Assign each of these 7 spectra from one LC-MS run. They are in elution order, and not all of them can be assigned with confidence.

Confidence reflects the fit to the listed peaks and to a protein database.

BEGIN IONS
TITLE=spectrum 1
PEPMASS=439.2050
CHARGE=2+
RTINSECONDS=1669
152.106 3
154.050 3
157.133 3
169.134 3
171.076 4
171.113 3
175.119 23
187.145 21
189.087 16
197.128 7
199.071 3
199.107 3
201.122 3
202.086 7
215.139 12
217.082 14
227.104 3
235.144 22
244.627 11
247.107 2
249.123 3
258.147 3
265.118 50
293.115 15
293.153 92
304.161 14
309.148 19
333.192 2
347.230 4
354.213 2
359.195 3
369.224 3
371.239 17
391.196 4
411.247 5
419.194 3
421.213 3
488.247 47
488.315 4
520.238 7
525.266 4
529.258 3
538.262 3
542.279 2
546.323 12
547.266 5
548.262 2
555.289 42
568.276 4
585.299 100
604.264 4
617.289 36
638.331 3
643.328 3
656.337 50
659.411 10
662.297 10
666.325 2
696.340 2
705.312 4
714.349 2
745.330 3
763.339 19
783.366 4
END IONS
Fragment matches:
- 175.119: y1 +R
- 304.161: y2 +E
- 391.196: y3 +S
- 488.247: y4 +P
- 244.627: y4(2+)
- 585.299: y5 +P
- 293.153: y5(2+)
- 714.349: y6 +E
- 293.115: b2 +YE
- 568.276: y5-NH3
- 696.340: y6-H2O
- 265.118: a2
- 189.087: int. SE-CO
- 199.071: int. SE-H2O
- 199.107: int. EP-CO
- 217.082: int. SE
- 227.104: int. EP
What it could be:
1. YEPPSER: 0.99
Precursor error: -2.6 ppm; Intensity explained: 51%; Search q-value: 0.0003; Protein match: Small ribosomal subunit protein bS21 (rpsU, O67028); Protein's organism: Aquifex aeolicus

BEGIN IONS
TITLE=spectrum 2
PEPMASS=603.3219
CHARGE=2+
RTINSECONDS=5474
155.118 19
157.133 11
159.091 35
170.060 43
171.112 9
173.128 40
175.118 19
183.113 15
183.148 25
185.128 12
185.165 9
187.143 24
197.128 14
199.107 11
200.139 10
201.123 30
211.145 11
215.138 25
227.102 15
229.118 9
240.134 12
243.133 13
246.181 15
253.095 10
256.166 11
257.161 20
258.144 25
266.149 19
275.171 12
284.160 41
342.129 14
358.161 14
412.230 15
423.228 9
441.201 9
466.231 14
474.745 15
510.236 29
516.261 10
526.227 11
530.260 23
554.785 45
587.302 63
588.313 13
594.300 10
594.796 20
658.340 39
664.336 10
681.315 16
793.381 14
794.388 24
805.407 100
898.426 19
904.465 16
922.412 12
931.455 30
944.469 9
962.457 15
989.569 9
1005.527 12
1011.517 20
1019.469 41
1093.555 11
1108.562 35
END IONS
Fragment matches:
- 246.181: y2 +VK
- 587.302: y5 +PED
- 658.340: y6 +A
- 805.407: y7 +F
- 1005.527: y9 +TV
- 201.123: b2 +LS
- 183.113: b2-H2O
- 284.160: b3-H2O
- 173.128: a2
- 342.129: int. PED
What it could be:
1. LSTVFAPEDVK: 0.99
Precursor error: -3.9 ppm; Intensity explained: 28%; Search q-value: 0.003; Protein match: Chaperone protein ClpB (clpB, O67588); Protein's organism: Aquifex aeolicus

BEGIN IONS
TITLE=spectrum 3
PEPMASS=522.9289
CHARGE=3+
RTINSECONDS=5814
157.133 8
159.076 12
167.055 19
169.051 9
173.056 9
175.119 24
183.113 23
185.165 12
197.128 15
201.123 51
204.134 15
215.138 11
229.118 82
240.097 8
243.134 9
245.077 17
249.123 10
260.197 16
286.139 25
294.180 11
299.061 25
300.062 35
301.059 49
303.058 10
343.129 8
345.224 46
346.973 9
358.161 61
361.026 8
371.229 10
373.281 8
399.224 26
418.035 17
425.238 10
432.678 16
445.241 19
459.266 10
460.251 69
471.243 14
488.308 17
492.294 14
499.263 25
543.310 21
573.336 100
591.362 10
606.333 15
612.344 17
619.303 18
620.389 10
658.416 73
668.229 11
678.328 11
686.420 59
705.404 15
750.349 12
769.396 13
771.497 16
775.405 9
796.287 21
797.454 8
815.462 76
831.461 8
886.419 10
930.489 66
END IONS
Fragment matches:
- 260.197: y2 +IK
- 373.281: y3 +I
- 488.308: y4 +D
- 658.416: y6 +GI
- 771.497: y7 +L
- 173.056: b2 +GD
- 668.229: b6
- 796.287: b7 +Q
What it could be:
1. GDN[Deamidated]HDQQLGIDIIK: 0.65
2. GDNHDQ[Deamidated]QLGIDIIK: 0.20
These differ only in where the modification sits.

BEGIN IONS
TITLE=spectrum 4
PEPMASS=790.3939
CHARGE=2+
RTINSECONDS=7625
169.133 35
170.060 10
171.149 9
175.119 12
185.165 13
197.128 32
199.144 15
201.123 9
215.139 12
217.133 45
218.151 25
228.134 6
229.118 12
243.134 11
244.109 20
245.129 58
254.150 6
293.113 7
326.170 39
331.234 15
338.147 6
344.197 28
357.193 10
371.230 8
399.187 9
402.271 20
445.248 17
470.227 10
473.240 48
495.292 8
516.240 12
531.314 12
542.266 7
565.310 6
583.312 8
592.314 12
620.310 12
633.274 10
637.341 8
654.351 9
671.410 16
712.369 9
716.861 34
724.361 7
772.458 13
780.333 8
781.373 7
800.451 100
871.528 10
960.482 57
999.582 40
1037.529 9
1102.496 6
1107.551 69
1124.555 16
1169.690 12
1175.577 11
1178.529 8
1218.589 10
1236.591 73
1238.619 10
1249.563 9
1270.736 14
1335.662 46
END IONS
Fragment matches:
- 218.151: y2 +AK
- 331.234: y3 +L
- 402.271: y4 +A
- 531.314: y5 +E
- 800.451: y8 +PTA
- 960.482: y9 +C[Carbamidomethyl]
- 1107.551: y10 +F
- 1236.591: y11 +E
- 1335.662: y12 +V
- 716.861: y13(2+) +P
- 245.129: b2 +FP
- 344.197: b3 +V
- 473.240: b4 +E
- 620.310: b5 +F
- 780.333: b6 +C[Carbamidomethyl]
- 1178.529: b10
- 1249.563: b11 +A
- 201.123: y2-NH3
- 1218.589: y11-H2O
- 217.133: a2
- 445.248: a4
- 592.314: a5
- 169.133: int. PV-CO
- 197.128: int. PV
- 229.118: int. VE
- 326.170: int. PVE
- 399.187: int. PTAE
- 470.227: int. PTAEA
- 583.312: int. PTAEAL
- 633.274: int. PVEFC[Carbamidomethyl]
What it could be:
1. FPVEFC[Carbamidomethyl]PTAEALAK: 0.99
Precursor error: -1.2 ppm; Intensity explained: 70%; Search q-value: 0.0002; Protein match: 6-carboxy-5,6,7,8-tetrahydropterin synthase (queD, O66626); Protein's organism: Aquifex aeolicus

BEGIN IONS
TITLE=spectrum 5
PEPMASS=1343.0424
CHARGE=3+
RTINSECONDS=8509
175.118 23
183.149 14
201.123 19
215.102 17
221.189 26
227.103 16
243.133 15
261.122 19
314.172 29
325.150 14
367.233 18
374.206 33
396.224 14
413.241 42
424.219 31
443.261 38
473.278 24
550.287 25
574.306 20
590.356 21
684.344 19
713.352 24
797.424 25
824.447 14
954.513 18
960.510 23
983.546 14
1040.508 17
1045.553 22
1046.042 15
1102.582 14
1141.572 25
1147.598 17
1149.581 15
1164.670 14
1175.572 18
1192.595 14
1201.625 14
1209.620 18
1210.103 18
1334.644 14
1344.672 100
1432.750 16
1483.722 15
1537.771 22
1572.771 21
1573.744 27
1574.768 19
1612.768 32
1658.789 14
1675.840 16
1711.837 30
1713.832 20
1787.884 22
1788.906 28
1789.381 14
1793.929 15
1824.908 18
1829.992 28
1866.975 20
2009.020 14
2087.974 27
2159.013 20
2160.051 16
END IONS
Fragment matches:
- 443.261: y5
- 574.306: y6 +M
- 824.447: y8 +HI
- 1040.508: y10 +TD
- 1141.572: y11 +T
- 1483.722: y14 +DNI
- 1612.768: y15 +E
- 1711.837: y16 +V
- 1824.908: y17 +I
- 2009.020: y19 +AL
- 1147.598: y22(2+) +GEV
- 413.241: b7(2+)
- 954.513: b8 +E
- 1164.670: b10 +PL
- 960.510: b17(2+)
- 1045.553: b19(2+) +VA
- 201.123: y2-NH3
- 1046.042: y20-NH3(2+)
- 713.352: int. PLPEFE
What it could be:
1. IKPLPEFEPLPETIEGEVALIVEDNITTDHIMPAGAK: 0.90
Precursor error: +3.5 ppm; Intensity explained: 30%; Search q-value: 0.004; Protein match: Aconitate hydratase A (aco, O67656); Protein's organism: Aquifex aeolicus

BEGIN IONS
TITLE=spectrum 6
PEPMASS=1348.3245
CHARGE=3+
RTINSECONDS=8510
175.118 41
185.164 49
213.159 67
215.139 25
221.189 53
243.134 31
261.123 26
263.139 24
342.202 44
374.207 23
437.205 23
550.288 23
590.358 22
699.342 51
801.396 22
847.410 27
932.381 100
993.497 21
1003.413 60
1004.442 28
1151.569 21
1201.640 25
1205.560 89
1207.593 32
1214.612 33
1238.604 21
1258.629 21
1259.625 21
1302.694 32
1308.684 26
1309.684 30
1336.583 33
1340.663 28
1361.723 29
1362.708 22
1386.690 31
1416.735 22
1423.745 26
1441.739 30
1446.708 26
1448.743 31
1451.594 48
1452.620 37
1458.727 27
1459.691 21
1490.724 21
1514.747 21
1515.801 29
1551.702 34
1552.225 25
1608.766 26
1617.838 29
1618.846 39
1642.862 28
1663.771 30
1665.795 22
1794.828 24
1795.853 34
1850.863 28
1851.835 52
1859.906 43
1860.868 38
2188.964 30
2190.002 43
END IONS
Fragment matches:
- 175.118: y1 +R
- 932.381: y7
- 1003.413: y8 +A
- 1336.583: y10 +FW
- 1451.594: y11 +D
- 1663.771: y13 +LV
- 1859.906: y15 +PV
- 2190.002: y18 +SDK
- 1608.766: y26(2+)
- 1850.863: y30(2+)
- 213.159: b2 +VI
- 342.202: b3 +E
- 1207.593: y20-NH3(2+)
- 185.164: a2
What it could be:
1. VIELNEQNWEQEVLQSDKPVLVDFWAPWC[Carbamidomethyl]GPC[Carbamidomethyl]R isolated at M+1: 0.70
2. VIELN[Deamidated]EQNWEQEVLQSDKPVLVDFWAPWC[Carbamidomethyl]GPC[Carbamidomethyl]R: 0.10
Deamidation and a 13C precursor both add about 1 Da.

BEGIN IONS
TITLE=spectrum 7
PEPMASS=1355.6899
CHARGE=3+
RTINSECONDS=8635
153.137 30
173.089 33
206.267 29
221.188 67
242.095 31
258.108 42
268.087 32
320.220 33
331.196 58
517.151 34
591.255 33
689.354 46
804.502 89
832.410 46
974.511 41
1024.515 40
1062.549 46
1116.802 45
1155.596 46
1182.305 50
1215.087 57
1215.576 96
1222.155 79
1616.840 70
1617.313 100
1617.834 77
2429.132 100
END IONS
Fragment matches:
- 689.354: y5
- 2429.132: y21
- 1215.087: y21(2+)
- 1616.840: y30(2+)
- 832.410: b7
What it could be:
1. LQELYANPGPVVIGAIPGVSC[Carbamidomethyl]FGPAYEFALMLHYELK isolated at M+1: 0.35
2. LQELYAN[Deamidated]PGPVVIGAIPGVSC[Carbamidomethyl]FGPAYEFALMLHYELK: 0.15
3. LQ[Deamidated]ELYANPGPVVIGAIPGVSC[Carbamidomethyl]FGPAYEFALMLHYELK: 0.10
Deamidation and a 13C precursor both add about 1 Da.

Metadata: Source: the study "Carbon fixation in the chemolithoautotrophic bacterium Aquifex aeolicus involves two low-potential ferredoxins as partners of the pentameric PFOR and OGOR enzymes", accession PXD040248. The sample was prepared from Aquifex aeolicus. Sample details: strain: VF5; material: cells; medium: SME mineral medium with thiosulfate under H2/CO2; time: late exponential phase; extract: total protein extract (5% SDS), S-Trap digestion. Peptides were produced with trypsin as the protease. Instrument and fragmentation method: Q Exactive, HCD.